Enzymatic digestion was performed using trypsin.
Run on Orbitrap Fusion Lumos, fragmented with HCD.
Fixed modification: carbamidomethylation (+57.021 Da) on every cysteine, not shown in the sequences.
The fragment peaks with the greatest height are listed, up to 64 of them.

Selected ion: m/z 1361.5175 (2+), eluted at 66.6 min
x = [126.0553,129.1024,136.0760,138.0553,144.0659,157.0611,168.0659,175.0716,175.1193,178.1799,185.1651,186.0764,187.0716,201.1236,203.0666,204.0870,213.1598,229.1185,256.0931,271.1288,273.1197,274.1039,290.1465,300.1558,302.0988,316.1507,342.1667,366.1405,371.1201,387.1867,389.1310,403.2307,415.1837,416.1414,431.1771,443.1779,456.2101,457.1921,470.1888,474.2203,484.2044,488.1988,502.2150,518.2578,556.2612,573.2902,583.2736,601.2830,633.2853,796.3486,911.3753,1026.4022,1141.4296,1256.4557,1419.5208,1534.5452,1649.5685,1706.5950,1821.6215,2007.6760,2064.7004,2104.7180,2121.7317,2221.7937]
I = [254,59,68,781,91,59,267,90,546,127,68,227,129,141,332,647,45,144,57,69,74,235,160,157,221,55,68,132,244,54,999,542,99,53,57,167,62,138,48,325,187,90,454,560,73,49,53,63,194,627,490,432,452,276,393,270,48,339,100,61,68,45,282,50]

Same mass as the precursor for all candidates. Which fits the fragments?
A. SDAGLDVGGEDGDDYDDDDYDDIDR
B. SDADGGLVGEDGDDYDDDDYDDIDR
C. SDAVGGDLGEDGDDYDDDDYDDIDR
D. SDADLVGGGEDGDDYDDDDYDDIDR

The answer is D, SDADLVGGGEDGDDYDDDDYDDIDR.

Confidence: very strong, 99%
Fragment assignments: 175.1193 is y1+, 290.1465 is y2+, 403.2307 is y3+, 518.2578 is y4+, 633.2853 is y5+, 796.3486 is y6+, 911.3753 is y7+, 1026.4022 is y8+, 1141.4296 is y9+, 1256.4557 is y10+, 1419.5208 is y11+, 1534.5452 is y12+, 1649.5685 is y13+, 1706.5950 is y14+, 1821.6215 is y15+, 2007.6760 is y17+, 2064.7004 is y18+, 2121.7317 is y19+, 203.0666 is b2+, 274.1039 is b3+, 389.1310 is b4+, 502.2150 is b5+, 601.2830 is b6+, 273.1197 is y2-NH3+, 2104.7180 is y19-NH3+, 256.0931 is b3-H2O+, 371.1201 is b4-H2O+, 484.2044 is b5-H2O+, 583.2736 is b6-H2O+, 175.0716 is a2+, 474.2203 is a5+, 573.2902 is a6+, 185.1651 is int LV-CO, 187.0716 is int DA, 201.1236 is int DL-CO, 213.1598 is int LV, 229.1185 is int DL, 300.1558 is int ADL, 302.0988 is int DAD, 415.1837 is int DADL, 136.0760 is Imm-Y